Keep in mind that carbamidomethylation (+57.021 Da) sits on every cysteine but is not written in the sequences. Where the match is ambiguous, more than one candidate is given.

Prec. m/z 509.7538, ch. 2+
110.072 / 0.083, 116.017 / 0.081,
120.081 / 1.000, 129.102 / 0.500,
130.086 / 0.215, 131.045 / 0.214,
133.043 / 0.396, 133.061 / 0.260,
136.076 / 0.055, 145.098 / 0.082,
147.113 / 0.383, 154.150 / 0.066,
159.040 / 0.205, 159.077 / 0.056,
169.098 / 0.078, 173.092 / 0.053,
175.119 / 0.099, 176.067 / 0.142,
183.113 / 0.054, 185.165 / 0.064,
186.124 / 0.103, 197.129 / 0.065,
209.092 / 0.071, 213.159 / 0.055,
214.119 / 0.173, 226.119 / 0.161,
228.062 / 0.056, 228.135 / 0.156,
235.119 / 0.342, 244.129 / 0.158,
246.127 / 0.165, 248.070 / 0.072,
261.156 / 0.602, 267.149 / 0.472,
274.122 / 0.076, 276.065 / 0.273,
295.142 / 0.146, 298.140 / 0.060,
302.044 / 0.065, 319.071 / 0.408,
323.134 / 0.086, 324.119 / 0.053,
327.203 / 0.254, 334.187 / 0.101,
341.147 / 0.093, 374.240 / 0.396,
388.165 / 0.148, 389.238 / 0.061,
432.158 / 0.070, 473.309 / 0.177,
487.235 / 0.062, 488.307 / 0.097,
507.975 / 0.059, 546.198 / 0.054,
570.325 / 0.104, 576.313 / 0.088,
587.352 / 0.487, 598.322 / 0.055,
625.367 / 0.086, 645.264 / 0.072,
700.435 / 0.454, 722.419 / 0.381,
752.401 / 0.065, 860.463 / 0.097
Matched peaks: y1-H2O = 129.10 | y1-NH3 = 130.09 | a1 = 131.05 | immonium C(cam) = 133.04 | y1 = 147.11 | b1 = 159.04 | y2-NH3 = 244.13 | y2 = 261.16 | b2 = 319.07 | LNV internal = 327.20 | y3 = 374.24 | CLN internal = 388.17 | b3 = 432.16 | y4 = 473.31 | CLNV internal = 487.24 | b4 = 546.20 | y5-NH3 = 570.33 | y5 = 587.35 | b5 = 645.26 | y6 = 700.44 | y7 = 860.46
Rank 1: (+43.01)-DCLNVLNK
Estimated probability: 99%
Modified residues: carbamylation on the N-terminus | Elemental formula: C41H71N13O15S | Mass error: +1.7 ppm | Bonds covered: 7 of 7
Probably co-isolated: FFPHVLEK (2+), giving b2 = 295.14 | y3 = 389.24 | y4 = 488.31 | y5 = 625.37 | y6 = 722.42

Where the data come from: Source organism: Homo sapiens. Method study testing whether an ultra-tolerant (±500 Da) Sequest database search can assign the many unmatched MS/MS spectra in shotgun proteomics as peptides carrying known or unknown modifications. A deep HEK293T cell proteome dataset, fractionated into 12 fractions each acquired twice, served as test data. Sample conditions: strain: HEK293T; material: cells; method: Q Exactive, data-dependent MS/MS. Proteins were subjected to digestion with trypsin. Ion dissociation was performed by HCD.